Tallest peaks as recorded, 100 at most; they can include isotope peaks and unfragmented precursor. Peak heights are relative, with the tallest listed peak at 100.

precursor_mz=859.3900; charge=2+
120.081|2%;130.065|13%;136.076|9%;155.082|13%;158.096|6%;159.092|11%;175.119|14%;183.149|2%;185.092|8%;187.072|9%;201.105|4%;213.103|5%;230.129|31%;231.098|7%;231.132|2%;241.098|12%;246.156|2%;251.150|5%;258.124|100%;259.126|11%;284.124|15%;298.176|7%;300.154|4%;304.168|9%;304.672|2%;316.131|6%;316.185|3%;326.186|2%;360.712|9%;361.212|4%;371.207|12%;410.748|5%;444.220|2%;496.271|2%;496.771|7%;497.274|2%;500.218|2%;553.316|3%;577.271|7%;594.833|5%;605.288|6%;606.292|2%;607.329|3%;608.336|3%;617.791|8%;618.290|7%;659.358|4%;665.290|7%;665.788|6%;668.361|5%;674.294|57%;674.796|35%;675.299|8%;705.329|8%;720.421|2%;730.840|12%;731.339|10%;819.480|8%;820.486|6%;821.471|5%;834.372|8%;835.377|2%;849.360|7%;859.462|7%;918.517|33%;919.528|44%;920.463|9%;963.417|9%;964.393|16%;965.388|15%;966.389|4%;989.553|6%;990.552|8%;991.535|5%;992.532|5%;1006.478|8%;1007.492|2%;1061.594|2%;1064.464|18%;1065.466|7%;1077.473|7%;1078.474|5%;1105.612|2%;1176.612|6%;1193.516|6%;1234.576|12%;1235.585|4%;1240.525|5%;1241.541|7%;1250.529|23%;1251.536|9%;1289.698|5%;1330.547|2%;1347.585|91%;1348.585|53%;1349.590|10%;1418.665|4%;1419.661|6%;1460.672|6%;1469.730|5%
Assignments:
175.119	y(1) +R
577.271	y(4) +SWE
705.329	y(5) +Q
834.372	y(6) +E
963.417	y(7) +E
1064.464	y(8) +T
1193.516	y(9) +E
1250.529	y(10) +G
1347.585	y(11) +P
674.294	y(11) 2+
1460.672	y(12) +L
730.840	y(12) 2+
258.124	b(2) +WA
371.207	b(3) +L
1330.547	y(11)-NH3
665.290	y(11)-H2O 2+
230.129	a(2)
155.082	int. PG
231.098	int. ET
284.124	int. PGE
316.131	int. WE
159.092	Imm-W
231.132	a(2) M+1
259.126	b(2) M+1
665.788	y(11)-H2O 2+ M+1
674.796	y(11) 2+ M+1
675.299	y(11) 2+ M+2
731.339	y(12) 2+ M+1
835.377	y(6) M+1
1065.466	y(8) M+1
1251.536	y(10) M+1
1348.585	y(11) M+1
1349.590	y(11) M+2
Top candidate: WALPGETEEQSWER [0.90]
Calculated mass: 1716.7744 Da; Error: -5.2 ppm; Matched intensity: 58%; Cleavages seen: 10 of 13; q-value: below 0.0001; From protein: Short-chain dehydrogenase/reductase SDR (Pden_0206, A1AYH6); Protein positions: 207-220; Organism: Paracoccus denitrificans; Observed mass: 1716.765 Da; Order not shown by the fragments: W1-A2, S11-E13
Probable second peptide in the scan: GELPSPMSPPSGC[Carbamidomethyl]VFR/2 at m/z 859.41, with b(2) 187.072, b(3) 300.154, y(9) 1006.478, y(11) 1234.576, y(13) 1418.665

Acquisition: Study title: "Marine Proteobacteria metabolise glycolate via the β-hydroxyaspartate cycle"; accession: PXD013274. Source organism: Paracoccus denitrificans PD1222. Proteolytic enzyme: trypsin. Analysis was carried out on Q Exactive.